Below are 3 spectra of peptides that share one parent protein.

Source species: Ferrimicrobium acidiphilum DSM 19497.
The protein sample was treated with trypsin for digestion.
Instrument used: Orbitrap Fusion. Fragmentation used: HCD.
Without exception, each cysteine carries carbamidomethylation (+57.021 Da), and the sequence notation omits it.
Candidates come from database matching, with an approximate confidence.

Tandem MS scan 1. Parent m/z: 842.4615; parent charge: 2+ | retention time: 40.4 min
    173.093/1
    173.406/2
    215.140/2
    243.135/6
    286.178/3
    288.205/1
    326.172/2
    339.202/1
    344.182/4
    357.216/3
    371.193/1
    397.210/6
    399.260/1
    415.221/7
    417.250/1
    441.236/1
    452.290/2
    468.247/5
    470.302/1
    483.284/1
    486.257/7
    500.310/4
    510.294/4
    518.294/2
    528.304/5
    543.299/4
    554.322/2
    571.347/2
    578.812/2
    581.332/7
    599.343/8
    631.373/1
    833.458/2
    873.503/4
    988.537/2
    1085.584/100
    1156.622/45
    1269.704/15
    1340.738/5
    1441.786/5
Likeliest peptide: LETALAPDEILTEIR - 99%
Peak assignments: y2 = 288.205, y3 = 417.250, y4 = 518.294, y5 = 631.373, y7 = 873.503, y8 = 988.537, y9 = 1085.584, y9++ = 543.299, y10 = 1156.622, y10++ = 578.812, y11 = 1269.704, y12 = 1340.738, y13 = 1441.786, b2 = 243.135, b3 = 344.182, b4 = 415.221, b5 = 528.304, b6 = 599.343, y8-NH3++ = 486.257, b3-H2O = 326.172, b4-H2O = 397.210, b5-H2O = 510.294, b6-H2O = 581.332, a2 = 215.140, a5 = 500.310, a6 = 571.347, p-H2O++ = 833.458, int. TA = 173.093, int. TAL = 286.178, int. TALA = 357.216

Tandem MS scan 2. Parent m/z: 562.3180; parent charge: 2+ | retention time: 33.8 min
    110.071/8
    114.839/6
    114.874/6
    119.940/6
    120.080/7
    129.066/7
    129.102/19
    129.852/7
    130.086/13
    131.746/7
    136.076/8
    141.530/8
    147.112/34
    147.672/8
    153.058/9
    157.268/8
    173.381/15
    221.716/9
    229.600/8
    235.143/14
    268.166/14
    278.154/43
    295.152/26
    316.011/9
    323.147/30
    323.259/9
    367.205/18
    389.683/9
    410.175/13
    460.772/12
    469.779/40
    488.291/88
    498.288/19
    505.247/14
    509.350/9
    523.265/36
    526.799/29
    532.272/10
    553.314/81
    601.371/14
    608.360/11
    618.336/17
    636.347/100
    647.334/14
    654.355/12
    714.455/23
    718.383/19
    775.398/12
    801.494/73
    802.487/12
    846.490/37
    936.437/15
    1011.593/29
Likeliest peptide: AGGHSLIPLMK - 99%
Peak assignments: y1 = 147.112, y2 = 278.154, y4 = 488.291, y5 = 601.371, y6 = 714.455, y7 = 801.494, y8++ = 469.779, y9++ = 498.288, y10++ = 526.799, b2 = 129.066, b4 = 323.147, b5 = 410.175, b6 = 523.265, b7 = 636.347, b8++ = 367.205, b9 = 846.490, y1-H2O = 129.102, y1-NH3 = 130.086, y8-H2O++ = 460.772, b6-H2O = 505.247, b7-H2O = 618.336, a4 = 295.152, p-H2O++ = 553.314, imm(H) = 110.071

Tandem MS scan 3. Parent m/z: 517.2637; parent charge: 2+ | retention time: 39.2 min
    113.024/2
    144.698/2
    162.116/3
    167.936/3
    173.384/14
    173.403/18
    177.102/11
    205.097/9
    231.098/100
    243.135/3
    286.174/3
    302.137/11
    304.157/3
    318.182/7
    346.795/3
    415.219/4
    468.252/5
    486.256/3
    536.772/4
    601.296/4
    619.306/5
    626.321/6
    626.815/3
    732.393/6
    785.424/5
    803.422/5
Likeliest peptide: GFLETALAPD - 99%
Peak assignments: y2 = 231.098, y3 = 302.137, y4 = 415.219, y5 = 486.256, b2 = 205.097, b3 = 318.182, b6 = 619.306, b7 = 732.393, b6-H2O = 601.296, b8-H2O = 785.424, a2 = 177.102, int. LE = 243.135, int. TAL = 286.174

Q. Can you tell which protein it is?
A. Carbon monoxide dehydrogenase medium chain (cutM1, A0A0D8FX23).

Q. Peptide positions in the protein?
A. AGGHSLIPLMK (31-41), GFLETALAPD (154-163), LETALAPDEILTEIR (156-170).

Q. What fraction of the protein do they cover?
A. Covered residues: 28/270 (10%).